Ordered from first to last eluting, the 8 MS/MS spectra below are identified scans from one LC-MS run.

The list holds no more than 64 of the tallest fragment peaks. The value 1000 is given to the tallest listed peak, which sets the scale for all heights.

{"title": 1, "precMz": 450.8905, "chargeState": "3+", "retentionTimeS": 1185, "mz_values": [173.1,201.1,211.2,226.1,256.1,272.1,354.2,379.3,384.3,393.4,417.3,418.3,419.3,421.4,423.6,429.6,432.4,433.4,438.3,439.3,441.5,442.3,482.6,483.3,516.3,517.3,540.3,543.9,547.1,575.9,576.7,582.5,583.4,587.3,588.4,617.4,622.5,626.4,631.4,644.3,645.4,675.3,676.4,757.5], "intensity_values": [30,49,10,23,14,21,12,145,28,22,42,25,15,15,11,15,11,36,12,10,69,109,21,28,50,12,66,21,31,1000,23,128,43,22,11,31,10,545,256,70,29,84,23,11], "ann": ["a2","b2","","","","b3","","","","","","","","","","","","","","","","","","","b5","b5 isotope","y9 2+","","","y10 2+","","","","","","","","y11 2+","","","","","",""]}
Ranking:
- VTADEVNEAM[+15.9949]KK (99%)
Matched intensity: 55%; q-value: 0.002; Order not fixed by the main ion series: D4-E5, V6-K12

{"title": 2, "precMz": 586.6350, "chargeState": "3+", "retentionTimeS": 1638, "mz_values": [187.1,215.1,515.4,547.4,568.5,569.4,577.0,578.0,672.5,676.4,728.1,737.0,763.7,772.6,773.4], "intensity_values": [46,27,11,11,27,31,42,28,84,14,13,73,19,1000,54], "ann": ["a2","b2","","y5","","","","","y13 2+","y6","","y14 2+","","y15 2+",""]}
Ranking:
- TIAEGKPANAEEASELK (90%)
Matched intensity: 85%; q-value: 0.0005; Order not fixed by the main ion series: T1-I2, G5-E11, A13-K17

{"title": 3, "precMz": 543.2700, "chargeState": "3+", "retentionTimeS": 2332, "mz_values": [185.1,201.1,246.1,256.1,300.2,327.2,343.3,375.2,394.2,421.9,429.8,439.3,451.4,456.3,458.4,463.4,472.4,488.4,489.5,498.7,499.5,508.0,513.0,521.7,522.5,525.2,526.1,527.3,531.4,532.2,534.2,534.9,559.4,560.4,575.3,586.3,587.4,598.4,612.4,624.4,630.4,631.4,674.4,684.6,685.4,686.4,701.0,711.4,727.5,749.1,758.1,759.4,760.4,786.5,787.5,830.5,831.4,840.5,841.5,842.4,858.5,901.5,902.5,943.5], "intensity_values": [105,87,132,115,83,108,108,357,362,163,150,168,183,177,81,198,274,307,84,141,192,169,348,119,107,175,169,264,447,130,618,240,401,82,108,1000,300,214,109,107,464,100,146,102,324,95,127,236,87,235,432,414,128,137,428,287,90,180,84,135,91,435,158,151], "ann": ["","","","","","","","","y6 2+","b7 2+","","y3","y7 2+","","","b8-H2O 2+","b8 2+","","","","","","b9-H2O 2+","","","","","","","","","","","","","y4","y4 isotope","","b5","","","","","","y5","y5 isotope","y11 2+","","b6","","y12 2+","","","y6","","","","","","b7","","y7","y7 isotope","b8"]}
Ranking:
- INRVEDDTVFYEK (99%)
Matched intensity: 38%; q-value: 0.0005; Order not fixed by the main ion series: R3-E5, Y11-K13

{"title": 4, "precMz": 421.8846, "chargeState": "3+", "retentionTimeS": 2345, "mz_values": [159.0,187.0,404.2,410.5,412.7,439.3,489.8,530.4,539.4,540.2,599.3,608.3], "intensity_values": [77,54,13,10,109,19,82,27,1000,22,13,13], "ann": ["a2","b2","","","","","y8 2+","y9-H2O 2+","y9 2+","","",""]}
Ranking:
- SVVTGLEM[+15.9949]FHK (90%)
Matched intensity: 86%; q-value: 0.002; Order not fixed by the main ion series: S1-V2, T4-K11

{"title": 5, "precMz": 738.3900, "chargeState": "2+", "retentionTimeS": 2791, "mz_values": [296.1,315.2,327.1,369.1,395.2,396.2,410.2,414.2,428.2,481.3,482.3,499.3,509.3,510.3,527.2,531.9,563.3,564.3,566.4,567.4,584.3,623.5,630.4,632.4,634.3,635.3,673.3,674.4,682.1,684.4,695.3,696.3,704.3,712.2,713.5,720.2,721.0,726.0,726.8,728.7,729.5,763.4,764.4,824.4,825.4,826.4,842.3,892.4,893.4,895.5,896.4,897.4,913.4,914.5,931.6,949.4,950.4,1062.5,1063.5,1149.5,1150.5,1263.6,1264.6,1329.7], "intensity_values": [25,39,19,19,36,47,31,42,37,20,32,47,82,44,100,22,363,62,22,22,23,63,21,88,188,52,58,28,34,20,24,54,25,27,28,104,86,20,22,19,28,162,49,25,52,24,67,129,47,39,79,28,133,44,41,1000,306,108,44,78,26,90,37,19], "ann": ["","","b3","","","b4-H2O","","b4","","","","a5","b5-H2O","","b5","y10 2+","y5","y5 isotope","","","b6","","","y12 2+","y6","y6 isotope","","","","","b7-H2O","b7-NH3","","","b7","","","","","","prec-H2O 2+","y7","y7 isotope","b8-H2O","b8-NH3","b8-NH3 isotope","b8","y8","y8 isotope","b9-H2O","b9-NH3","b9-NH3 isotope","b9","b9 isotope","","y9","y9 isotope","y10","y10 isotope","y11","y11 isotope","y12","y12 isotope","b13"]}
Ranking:
- IVNSLGEEAPFTAK (99%)
Matched intensity: 81%; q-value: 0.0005; Order not fixed by the main ion series: I1-V2, P10-A13

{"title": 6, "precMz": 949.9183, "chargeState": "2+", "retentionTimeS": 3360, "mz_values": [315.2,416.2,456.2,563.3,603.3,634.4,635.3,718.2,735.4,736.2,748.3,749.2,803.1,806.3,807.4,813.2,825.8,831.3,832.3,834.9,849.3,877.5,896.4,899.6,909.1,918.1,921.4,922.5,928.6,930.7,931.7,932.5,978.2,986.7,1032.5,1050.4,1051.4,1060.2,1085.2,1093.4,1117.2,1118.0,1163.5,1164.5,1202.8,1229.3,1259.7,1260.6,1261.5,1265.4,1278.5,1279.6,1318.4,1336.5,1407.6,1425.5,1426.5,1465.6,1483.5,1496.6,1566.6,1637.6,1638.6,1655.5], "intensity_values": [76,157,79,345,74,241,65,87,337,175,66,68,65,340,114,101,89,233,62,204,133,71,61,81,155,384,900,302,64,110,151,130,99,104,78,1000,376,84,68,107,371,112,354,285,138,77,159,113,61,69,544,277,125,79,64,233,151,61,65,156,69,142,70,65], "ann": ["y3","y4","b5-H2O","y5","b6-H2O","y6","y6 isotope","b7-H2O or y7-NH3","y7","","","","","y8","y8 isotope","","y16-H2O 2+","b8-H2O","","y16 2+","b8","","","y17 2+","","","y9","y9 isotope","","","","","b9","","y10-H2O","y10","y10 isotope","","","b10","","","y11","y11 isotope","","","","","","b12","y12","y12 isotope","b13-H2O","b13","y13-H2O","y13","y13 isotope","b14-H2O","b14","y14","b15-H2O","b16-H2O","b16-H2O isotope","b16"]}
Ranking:
- TEGDAM[+15.9949]DLEDATAFTAPK (99%)
Matched intensity: 74%; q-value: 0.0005; Order not fixed by the main ion series: G3-D4, P17-K18

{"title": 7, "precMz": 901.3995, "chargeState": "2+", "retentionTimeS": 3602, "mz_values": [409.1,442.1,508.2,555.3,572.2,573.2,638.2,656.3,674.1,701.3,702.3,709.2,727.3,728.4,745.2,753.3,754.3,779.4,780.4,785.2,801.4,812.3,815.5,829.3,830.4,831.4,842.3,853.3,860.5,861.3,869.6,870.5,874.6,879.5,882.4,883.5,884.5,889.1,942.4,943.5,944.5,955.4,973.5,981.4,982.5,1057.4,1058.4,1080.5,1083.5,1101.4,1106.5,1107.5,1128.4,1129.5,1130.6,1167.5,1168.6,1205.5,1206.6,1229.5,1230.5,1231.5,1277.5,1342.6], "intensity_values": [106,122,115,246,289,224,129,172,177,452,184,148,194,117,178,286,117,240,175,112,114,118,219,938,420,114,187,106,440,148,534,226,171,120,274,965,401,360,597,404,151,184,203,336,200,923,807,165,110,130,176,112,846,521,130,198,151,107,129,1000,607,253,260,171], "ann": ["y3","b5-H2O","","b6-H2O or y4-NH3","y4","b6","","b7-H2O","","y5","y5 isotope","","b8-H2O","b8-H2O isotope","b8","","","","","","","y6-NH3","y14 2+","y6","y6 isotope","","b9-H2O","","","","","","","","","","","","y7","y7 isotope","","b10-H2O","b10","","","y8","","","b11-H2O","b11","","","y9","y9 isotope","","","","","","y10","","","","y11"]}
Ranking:
- TAGDDLTADIQEYM[+15.9949]SR (99%)
Matched intensity: 50%; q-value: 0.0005; Order not fixed by the main ion series: T1-A2, G3-D5, M14-R16

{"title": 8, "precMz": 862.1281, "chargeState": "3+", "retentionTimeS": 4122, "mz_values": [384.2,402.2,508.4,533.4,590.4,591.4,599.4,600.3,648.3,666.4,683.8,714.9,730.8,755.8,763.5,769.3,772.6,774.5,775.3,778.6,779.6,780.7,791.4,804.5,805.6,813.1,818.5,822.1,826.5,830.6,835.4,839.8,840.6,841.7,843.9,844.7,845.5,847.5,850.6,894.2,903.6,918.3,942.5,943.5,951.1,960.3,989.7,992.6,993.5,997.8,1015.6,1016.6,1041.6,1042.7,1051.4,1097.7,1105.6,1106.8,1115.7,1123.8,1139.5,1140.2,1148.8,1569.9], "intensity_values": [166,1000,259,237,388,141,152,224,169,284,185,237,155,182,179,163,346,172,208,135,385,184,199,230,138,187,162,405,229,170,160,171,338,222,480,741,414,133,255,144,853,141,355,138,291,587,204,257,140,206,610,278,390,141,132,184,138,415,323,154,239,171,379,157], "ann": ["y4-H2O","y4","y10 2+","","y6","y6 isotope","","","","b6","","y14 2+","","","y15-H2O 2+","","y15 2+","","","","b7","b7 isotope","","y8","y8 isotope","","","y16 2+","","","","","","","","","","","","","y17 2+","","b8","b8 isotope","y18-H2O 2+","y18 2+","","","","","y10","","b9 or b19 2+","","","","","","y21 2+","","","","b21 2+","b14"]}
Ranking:
- LLQPTILYVDQNGNPNTLSTIGGR (99%)
Matched intensity: 49%; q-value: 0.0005; Order not fixed by the main ion series: L1-Q3, P4-I6, Q11-N14, P15-N16, T17-L18, S19-T20, G22-R24

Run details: Cleaved with trypsin. Fragmentation was carried out by CID, with LTQ Orbitrap Velos as the instrument. Fragment masses are of low resolution, good to about 0.5 m/z.